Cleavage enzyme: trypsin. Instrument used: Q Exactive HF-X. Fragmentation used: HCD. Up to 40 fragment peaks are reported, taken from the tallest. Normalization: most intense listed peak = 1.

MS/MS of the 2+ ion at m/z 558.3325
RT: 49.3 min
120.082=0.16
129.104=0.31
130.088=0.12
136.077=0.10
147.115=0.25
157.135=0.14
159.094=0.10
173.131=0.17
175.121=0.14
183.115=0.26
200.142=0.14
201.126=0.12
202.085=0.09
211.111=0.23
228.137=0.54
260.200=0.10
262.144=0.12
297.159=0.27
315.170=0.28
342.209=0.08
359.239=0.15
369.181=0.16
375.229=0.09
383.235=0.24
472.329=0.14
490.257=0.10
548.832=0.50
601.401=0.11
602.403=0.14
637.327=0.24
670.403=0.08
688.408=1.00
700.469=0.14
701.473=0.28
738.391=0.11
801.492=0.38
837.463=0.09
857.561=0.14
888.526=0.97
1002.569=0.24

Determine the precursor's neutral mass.
With 1.00728 as the proton mass, (m/z − 1.00728) × 2 = 1114.650 Da.

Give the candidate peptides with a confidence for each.
LNSLESIALR
Reliability: very high, 99%

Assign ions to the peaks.
175.12 y1; 472.33 y4; 688.41 y6; 801.49 y7; 888.53 y8; 1002.57 y9; 228.14 b2; 315.17 b3; 211.11 b2-NH3; 297.16 b3-H2O; 200.14 a2; 173.13 internal SL-CO; 183.12 internal SL-H2O; 201.13 internal SL; 202.09 internal NS